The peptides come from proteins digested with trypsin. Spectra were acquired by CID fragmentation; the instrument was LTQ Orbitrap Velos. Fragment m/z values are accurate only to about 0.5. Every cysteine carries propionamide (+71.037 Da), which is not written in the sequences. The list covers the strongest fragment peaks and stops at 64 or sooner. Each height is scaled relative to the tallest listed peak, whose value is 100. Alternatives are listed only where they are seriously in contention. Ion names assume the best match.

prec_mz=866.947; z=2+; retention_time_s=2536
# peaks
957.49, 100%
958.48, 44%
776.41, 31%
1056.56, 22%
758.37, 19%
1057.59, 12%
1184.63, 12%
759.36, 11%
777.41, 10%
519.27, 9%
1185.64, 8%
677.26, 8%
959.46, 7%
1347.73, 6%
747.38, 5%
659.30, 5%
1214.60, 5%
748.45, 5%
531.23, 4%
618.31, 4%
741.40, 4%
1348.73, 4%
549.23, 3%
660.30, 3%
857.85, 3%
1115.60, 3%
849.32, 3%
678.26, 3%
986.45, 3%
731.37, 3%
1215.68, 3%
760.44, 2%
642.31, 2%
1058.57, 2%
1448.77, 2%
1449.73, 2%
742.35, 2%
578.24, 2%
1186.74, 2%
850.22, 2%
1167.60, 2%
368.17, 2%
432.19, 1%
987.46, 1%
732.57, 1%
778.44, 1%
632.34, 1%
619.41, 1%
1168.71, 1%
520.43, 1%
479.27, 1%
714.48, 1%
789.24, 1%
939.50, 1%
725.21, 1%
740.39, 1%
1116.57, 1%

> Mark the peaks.
y3 = 432.19, y4 = 519.27, y4 isotope = 520.43, b6-H2O = 531.23, b6 = 549.23, y5 = 618.31, y5 isotope = 619.41, b7-H2O = 659.30, b7 = 677.26, b7 isotope = 678.26, y6 = 747.38, b8-H2O = 758.37, b8 = 776.41, b8 isotope = 777.41, precursor-H2O 2+ = 857.85, y8 = 957.49, y8 isotope = 958.48, b10 = 986.45, b10 isotope = 987.46, y9 = 1056.56, y9 isotope = 1057.59, b11 = 1115.60, b11 isotope = 1116.57, y10 = 1184.63, y10 isotope = 1185.64, b12 = 1214.60, b12 isotope = 1215.68, y11 = 1347.73, y11 isotope = 1348.73

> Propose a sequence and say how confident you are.
VGGATYQVPIEVSQER
Estimated probability: 99%

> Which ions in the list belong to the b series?
b6, b7, b8, b10, b11 and b12.